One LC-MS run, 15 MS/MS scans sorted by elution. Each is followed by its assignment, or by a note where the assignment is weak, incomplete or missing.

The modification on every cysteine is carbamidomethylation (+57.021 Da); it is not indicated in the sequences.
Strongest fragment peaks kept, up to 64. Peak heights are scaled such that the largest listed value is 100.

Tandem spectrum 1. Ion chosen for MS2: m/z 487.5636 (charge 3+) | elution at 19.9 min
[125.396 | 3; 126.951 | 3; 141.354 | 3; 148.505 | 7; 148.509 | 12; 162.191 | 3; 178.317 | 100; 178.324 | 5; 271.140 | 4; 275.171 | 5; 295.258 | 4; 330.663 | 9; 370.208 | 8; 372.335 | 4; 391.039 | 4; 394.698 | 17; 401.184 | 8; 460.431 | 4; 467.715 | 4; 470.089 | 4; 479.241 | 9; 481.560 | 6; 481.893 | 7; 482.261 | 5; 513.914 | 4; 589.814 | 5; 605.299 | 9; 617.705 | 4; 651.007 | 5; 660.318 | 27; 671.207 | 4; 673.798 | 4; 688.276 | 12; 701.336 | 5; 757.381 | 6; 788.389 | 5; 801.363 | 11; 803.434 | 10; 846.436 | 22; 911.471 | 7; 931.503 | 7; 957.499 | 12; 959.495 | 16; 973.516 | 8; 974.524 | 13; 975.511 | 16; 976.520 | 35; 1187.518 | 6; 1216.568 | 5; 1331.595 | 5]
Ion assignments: 660.32 is y6, 330.66 is y6 2+, 757.38 is z7, 1187.52 is z11, 688.28 is b6, 801.36 is b7 +L, 401.18 is b7 2+, 275.17 is c2 +KE, 1216.57 is c11, 1331.60 is c12 +D, 481.56 is precursor-H2O 3+, 481.89 is precursor-H2O 3+ 13C
Candidate: KEDEDALPTEADK
Conf.: 0.60

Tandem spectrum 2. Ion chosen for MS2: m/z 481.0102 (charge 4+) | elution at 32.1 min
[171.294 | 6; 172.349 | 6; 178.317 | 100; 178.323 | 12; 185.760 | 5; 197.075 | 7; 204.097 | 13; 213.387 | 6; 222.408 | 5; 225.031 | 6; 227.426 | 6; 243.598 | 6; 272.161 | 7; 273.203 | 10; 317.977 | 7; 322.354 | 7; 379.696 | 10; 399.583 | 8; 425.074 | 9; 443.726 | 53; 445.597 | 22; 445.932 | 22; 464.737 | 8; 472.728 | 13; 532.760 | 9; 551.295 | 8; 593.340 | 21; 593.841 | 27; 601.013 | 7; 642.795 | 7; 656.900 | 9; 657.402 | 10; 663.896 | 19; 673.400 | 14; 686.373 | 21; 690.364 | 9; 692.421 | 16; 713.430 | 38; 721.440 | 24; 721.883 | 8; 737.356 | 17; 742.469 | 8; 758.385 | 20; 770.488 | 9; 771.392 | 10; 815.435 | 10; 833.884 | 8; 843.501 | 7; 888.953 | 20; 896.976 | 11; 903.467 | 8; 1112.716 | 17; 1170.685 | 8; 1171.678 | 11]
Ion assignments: no assignments
Candidate: no confident match

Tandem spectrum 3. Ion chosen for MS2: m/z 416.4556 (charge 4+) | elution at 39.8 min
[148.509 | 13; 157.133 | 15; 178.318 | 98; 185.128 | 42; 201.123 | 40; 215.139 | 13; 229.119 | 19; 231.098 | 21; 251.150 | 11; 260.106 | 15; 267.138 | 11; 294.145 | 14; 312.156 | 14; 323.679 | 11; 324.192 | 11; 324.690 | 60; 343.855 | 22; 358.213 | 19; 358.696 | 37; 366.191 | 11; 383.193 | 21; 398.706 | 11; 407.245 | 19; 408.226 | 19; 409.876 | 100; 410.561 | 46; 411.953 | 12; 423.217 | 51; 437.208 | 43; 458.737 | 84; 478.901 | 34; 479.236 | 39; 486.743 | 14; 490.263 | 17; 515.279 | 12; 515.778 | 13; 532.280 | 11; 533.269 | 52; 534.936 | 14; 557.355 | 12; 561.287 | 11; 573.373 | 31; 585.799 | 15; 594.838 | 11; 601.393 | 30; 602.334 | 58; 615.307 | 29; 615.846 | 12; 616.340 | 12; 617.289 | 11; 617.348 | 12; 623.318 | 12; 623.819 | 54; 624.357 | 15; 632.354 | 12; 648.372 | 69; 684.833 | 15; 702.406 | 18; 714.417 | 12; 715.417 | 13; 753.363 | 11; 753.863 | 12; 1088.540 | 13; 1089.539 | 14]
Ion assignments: no assignments
Candidate: no confident match

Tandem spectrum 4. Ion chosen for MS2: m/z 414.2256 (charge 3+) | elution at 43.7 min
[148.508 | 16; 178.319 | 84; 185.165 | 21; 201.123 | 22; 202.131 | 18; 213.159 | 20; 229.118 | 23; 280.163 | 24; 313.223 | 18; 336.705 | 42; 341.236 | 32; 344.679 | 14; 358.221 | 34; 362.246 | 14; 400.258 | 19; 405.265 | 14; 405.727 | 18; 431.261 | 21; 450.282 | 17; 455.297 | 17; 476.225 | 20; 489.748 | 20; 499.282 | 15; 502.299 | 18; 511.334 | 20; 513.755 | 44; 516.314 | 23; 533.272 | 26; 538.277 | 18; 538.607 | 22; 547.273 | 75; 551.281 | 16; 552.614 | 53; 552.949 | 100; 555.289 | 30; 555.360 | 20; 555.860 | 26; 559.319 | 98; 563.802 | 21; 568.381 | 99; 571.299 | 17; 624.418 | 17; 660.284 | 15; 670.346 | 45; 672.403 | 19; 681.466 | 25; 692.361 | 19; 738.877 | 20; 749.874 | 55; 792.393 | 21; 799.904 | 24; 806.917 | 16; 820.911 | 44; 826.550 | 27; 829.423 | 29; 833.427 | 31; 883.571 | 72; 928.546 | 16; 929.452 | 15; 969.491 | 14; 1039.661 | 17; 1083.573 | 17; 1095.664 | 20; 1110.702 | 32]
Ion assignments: no assignments
Candidate: unknown
A peptide near this m/z would explain some peaks: KNVLIIGAGGVAK, 3+, precursor 413.93. Ions: 431.26 is y5, 455.30 is b4, 502.30 is y6, 559.32 is y7, 568.38 is b5, 672.40 is y8, 681.47 is b6

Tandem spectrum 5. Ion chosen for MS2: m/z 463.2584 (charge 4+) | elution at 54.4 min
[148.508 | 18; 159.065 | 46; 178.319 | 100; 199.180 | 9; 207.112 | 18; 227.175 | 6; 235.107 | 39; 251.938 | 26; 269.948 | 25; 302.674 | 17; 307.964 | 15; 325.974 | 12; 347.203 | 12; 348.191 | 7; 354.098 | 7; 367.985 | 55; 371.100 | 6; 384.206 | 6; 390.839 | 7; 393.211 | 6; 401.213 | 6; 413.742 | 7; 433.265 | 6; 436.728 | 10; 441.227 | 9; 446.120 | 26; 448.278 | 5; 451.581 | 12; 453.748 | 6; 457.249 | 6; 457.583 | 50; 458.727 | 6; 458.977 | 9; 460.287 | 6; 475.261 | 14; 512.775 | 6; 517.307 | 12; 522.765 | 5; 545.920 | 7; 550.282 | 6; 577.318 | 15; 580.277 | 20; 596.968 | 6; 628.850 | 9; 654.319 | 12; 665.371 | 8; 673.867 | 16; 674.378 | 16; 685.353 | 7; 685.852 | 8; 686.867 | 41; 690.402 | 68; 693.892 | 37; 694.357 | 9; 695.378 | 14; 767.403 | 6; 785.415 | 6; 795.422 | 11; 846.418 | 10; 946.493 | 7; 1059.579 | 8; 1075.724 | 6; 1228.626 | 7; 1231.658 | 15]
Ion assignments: no assignments
Candidate: no reliable match

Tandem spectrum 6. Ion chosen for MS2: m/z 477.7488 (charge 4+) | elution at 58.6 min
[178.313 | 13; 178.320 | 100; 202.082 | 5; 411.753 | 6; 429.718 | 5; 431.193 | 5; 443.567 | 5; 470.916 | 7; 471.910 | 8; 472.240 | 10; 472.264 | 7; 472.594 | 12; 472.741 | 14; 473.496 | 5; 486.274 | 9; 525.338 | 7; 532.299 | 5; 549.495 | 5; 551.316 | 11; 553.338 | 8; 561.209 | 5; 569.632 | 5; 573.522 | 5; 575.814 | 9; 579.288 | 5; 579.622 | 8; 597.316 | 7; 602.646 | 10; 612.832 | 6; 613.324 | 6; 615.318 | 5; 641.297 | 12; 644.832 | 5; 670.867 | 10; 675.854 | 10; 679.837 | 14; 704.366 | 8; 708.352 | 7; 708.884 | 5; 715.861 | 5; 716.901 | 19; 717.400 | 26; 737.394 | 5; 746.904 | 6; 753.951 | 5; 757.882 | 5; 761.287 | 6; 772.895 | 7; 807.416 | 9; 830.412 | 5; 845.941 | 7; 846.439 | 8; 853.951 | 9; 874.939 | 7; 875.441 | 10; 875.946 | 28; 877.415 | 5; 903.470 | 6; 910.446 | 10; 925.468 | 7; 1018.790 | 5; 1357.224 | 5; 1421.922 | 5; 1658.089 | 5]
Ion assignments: 486.27 is y8 2+, 746.90 is y13 2+, 853.95 is y15 2+ +VD, 569.63 is y15 3+, 551.32 is z5, 845.94 is z15 2+, 202.08 is b2 +SN, 641.30 is c6, 615.32 is c11 2+, 679.84 is c12 2+ +E, 807.42 is c15 2+ +ALA, 875.95 is c16 2+ +H, 473.50 is precursor-NH3 4+, 846.44 is z15 2+ 13C
Candidate: SNVDHAEIAKFEALAHR
Conf.: 0.85

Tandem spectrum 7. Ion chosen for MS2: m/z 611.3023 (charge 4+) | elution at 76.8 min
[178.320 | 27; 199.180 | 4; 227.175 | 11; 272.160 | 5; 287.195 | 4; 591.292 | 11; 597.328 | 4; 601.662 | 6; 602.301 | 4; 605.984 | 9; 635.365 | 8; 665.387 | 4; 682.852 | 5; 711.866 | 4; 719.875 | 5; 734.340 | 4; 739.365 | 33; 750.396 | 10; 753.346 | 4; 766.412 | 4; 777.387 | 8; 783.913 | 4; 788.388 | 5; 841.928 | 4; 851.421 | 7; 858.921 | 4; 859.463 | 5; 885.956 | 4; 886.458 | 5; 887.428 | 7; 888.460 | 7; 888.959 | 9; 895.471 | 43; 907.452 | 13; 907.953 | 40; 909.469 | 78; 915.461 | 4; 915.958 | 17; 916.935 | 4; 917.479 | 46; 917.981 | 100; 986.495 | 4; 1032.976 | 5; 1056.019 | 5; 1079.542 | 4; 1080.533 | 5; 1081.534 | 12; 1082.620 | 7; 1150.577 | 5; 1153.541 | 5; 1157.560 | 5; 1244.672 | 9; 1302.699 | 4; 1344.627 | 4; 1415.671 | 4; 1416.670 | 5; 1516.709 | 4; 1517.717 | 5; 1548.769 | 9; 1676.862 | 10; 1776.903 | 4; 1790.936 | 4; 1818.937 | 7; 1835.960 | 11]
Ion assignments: no assignments
Candidate: none found

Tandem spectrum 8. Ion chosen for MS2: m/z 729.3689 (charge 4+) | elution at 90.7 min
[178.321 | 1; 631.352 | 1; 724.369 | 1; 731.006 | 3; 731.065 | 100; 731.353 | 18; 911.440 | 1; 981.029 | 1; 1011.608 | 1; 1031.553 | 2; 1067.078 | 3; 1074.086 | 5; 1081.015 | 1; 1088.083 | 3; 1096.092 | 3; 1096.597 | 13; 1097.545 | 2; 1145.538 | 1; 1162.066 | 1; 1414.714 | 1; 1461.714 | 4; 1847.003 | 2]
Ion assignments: no assignments
Candidate: none found

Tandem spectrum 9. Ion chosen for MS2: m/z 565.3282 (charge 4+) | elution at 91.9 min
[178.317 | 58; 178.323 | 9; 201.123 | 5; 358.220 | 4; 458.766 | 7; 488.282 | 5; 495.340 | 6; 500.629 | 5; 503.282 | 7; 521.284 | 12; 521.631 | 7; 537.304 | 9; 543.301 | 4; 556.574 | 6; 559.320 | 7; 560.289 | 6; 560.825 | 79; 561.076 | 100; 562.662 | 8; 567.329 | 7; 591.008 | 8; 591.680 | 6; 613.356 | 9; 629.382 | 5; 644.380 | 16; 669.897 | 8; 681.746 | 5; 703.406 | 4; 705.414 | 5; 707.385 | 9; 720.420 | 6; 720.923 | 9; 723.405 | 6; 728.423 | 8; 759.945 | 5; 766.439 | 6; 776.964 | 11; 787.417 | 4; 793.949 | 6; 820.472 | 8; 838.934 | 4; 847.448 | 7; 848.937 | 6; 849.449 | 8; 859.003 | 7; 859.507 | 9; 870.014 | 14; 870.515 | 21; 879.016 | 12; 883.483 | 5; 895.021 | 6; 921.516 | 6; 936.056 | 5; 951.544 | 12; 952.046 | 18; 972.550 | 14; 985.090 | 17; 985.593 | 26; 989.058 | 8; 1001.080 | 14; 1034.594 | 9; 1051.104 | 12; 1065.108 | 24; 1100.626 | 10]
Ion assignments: no assignments
Candidate: no reliable match

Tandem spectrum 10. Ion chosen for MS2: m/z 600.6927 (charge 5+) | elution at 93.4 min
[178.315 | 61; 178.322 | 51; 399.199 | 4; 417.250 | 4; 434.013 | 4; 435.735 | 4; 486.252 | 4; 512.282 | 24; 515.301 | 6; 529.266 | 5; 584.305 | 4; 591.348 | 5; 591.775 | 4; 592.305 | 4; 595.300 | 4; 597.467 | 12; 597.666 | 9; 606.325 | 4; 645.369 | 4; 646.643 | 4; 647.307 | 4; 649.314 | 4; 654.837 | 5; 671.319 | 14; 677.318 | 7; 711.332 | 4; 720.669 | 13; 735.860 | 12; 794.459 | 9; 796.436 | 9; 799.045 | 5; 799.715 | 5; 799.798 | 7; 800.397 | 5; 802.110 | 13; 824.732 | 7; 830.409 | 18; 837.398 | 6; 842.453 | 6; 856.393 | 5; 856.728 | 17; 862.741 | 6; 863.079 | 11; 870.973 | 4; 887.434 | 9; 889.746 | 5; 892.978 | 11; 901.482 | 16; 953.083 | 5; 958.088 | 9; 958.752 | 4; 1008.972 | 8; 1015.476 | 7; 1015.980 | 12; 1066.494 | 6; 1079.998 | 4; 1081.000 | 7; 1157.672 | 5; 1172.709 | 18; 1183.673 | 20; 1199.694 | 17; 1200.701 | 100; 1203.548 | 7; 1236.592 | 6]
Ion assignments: no assignments
Candidate: none found

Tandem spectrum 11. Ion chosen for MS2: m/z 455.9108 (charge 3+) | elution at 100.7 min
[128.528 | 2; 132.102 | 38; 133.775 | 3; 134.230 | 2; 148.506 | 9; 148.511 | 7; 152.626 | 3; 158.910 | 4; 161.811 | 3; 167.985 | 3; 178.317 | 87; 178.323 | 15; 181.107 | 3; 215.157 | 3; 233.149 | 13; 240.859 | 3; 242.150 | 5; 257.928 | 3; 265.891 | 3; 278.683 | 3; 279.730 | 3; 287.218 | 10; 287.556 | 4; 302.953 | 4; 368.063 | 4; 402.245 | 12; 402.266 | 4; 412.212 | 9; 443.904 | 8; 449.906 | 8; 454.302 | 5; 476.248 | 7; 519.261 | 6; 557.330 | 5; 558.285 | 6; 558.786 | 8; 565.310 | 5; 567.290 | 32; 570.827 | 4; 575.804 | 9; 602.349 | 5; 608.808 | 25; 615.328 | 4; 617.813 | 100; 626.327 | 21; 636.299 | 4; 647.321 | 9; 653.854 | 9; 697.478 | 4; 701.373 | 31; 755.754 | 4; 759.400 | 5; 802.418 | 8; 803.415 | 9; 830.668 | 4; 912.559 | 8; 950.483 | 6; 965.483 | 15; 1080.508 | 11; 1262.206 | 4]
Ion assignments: no assignments
Candidate: no confident match

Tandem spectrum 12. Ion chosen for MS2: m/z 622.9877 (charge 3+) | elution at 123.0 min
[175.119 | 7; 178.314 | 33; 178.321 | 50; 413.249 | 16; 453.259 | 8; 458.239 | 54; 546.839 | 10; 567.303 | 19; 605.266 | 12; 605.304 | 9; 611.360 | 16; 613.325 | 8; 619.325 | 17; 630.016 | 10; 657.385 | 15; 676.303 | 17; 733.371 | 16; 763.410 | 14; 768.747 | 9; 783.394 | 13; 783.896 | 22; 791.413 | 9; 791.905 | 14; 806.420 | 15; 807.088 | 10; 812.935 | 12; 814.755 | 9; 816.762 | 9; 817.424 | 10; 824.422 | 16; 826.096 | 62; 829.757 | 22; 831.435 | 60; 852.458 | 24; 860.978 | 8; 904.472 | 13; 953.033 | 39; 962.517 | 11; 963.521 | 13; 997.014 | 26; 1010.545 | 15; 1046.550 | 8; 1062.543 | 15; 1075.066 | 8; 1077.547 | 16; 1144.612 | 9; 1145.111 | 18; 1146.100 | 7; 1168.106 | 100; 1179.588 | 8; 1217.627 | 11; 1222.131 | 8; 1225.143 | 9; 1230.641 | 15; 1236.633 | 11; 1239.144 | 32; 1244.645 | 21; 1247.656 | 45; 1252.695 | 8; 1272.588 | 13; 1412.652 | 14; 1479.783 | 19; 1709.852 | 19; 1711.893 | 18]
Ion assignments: 175.12 is y1 +R, 791.41 is z7, 1062.54 is z9 +RD, 783.39 is z13 2+, 806.42 is c6, 962.52 is c7 +R, 1077.55 is c8 +D, 1412.65 is c11 +DYG, 1709.85 is c14 +LAI, 783.90 is z13 2+ 13C
Candidate: WVLQFDRDDYGLAIR
Conf.: 0.25

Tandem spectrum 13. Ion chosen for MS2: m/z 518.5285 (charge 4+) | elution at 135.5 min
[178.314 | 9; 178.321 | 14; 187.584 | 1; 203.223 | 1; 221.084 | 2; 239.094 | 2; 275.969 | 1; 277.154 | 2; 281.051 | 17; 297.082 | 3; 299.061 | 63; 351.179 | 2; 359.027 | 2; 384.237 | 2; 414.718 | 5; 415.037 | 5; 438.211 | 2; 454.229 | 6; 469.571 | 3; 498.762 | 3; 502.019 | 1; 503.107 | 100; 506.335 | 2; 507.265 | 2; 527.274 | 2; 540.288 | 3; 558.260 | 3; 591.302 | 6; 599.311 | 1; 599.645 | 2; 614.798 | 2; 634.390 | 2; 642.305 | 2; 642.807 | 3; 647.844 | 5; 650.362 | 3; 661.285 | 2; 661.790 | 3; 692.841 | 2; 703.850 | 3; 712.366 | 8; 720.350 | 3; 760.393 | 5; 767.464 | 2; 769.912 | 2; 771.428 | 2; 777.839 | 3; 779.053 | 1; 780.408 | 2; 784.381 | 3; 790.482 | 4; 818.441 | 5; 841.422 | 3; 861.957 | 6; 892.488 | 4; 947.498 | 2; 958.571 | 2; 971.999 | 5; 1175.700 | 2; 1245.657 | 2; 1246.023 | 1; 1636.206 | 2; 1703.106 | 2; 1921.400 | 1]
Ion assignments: no assignments
Candidate: not identified

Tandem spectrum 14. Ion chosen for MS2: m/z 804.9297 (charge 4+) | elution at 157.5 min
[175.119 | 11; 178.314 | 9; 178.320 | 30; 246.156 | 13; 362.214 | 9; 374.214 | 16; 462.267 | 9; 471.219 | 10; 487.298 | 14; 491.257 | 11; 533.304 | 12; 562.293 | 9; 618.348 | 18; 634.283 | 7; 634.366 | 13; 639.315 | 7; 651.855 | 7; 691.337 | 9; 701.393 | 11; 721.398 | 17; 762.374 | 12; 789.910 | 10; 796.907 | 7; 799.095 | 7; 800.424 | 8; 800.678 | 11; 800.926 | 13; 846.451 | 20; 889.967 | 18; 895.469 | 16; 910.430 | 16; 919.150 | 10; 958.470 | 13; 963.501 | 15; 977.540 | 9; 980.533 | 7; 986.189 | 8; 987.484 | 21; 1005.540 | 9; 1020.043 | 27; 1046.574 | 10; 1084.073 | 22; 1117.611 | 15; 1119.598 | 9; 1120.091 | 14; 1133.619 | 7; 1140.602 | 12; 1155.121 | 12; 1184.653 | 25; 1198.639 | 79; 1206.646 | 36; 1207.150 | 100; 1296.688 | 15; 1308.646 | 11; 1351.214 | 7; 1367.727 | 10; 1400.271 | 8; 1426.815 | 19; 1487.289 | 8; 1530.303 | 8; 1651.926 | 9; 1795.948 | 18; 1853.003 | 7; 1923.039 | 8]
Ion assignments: no assignments
Candidate: unidentified

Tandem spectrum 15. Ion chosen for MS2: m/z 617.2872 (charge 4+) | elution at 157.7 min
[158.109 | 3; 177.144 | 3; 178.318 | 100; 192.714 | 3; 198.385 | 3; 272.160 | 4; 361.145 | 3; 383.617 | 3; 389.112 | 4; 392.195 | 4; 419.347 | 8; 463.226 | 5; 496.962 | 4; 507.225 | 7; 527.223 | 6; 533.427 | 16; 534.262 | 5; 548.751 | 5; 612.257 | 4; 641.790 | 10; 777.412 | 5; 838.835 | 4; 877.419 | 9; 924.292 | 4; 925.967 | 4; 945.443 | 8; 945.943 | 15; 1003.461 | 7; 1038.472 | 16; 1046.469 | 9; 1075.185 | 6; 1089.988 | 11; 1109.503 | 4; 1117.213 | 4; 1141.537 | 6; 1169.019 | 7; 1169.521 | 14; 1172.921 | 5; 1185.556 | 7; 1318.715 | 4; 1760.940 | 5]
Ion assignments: 463.23 is z5, 548.75 is z10 2+, 641.79 is z11 2+ +W, 1038.47 is z18 2+, 392.20 is c3 +LM(ox)N, 507.23 is c4 +D, 1185.56 is c10, 945.44 is c15 2+, 1089.99 is c18 2+ +DSS, 1169.02 is c20 2+ +TG, 945.94 is c15 2+ 13C, 1169.52 is c20 2+ 13C
Candidate: LM(ox)NDFFAAIEWLMHHDSSTGK
Conf.: 0.90

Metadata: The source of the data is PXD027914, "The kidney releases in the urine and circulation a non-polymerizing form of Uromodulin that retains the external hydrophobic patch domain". Conditions of this sample: organism: Homo sapiens; method: Orbitrap Fusion Lumos, trypsin digest, EThcD. Protein cleavage by trypsin. Acquired with EThcD fragmentation.